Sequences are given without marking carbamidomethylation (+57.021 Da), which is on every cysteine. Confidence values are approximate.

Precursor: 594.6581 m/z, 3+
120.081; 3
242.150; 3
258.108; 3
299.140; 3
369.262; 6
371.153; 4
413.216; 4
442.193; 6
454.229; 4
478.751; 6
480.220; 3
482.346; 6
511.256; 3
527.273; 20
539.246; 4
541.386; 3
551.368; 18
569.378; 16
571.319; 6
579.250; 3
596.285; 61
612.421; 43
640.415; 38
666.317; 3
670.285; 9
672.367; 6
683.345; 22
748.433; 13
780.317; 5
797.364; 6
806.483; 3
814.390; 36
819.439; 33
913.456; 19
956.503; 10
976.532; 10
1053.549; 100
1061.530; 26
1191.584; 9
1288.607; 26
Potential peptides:
* SSTLLQVPHFTPEAVR (0.90)
Formula: C80H128N22O24
Calculated mass: 1780.9472 Da
Matched intensity: 31%
Bonds covered: 5 of 15
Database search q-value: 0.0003
Source protein: DnaJ domain-containing protein (BN1205_073760, B9PKL4)
Position in protein: 388-403
Species: Toxoplasma gondii
Precursor neutral mass: 1780.952 Da
Peak annotations: {"571.319": "y5", "672.367": "y6", "819.439": "y7", "956.503": "y8", "478.751": "y8++", "1053.549": "y9", "527.273": "y9++", "258.108": "b3-H2O", "120.081": "imm F"}

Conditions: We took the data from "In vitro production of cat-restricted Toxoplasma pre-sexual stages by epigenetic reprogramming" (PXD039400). Species listed for the study: Homo sapiens and Toxoplasma gondii RH. Experimental condition: strain: RH AP2XII-1 mAID / AP2XI-2 mAID; material: infected human foreskin fibroblast cells; genotype: AP2XII-1 and AP2XI-2 conditional double knockdown (auxin-inducible degron); treatment: indole-3-acetic acid (AP2 depletion); time: 48 h; medium: DMEM with 10% fetal bovine serum. Proteolytic enzyme: trypsin. The instrument in this experiment was Q Exactive HF.